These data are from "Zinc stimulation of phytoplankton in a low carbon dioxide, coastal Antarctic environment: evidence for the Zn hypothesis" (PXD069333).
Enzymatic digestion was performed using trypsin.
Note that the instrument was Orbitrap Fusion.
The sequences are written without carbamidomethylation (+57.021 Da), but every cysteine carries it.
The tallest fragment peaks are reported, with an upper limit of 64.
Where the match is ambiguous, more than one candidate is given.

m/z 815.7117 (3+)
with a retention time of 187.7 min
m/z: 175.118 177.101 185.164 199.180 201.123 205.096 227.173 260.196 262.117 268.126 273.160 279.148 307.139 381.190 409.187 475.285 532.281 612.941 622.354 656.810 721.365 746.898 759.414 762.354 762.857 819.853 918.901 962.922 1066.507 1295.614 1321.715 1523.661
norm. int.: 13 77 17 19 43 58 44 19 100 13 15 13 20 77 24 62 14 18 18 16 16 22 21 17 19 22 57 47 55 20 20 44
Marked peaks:
177.10 → a2
201.12 → internal IS
205.10 → b2
260.20 → y2
262.12 → b3
381.19 → a4
409.19 → b4
475.29 → y4
622.35 → y5
759.41 → y6
762.35 → y13(2+)
762.86 → y13(2+) M+1
819.85 → y14(2+)
918.90 → y16(2+)
1066.51 → y8
Best hit: GFGFISPTDGGDDLFCHFSQIK - 99%
Mass error: +1.1 ppm; Explained intensity: 64%; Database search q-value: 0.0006; Neutral mass: 2444.113 Da; Residues the ladder does not order: G1-F2, I5-S6, P7-T8, G10-L14, F15-C16, S19-Q20, I21-K22